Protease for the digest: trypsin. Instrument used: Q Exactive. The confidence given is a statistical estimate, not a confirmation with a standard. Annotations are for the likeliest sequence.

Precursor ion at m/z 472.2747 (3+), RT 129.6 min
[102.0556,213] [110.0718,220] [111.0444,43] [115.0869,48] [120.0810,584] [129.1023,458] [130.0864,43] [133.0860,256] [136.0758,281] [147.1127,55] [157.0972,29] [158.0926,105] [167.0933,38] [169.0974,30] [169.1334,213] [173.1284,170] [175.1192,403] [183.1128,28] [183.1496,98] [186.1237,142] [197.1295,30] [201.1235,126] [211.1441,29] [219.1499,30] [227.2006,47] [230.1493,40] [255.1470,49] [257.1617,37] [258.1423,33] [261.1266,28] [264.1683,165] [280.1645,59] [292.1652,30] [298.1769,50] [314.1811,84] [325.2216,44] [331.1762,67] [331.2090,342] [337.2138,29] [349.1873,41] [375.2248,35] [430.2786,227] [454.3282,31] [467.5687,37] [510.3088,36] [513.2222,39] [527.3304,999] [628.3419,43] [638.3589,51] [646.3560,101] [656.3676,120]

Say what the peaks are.
  175.1192 y1 +R
  331.2090 y3 +GV
  430.2786 y4 +V
  527.3304 y5 +P
  264.1683 y5^2
  656.3676 y6 +E
  186.1237 b2 +GK
  349.1873 b3 +Y
  280.1645 b5^2 +PL
  646.3560 b6 +S
  158.0926 y1-17
  257.1617 y2-17
  314.1811 y3-17
  510.3088 y5-17
  638.3589 y6-18
  169.0974 b2-17
  331.1762 b3-18
  628.3419 b6-18
  129.1023 int(VG-28)
  157.0972 int(VG)
  169.1334 int(PV-28)
  173.1284 int(LS-28)
  183.1128 int(LS-18)
  183.1496 int(PL-28)
  197.1295 int(PV)
  201.1235 int(LS)
  211.1441 int(PL)
  292.1652 int(KY)
  298.1769 int(PLS)
  102.0556 immonium E
  136.0758 immonium Y

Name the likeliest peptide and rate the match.
1. GKYPLSIEPVGVR (0.99)

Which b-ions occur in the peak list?
b2, b3, b5 and b6.

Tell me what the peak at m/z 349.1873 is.
The peak at m/z 349.1873 comes from b3, that is, the first 3 residues (GKY), charge 1+.

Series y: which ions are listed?
y1, y3, y4, y5 and y6.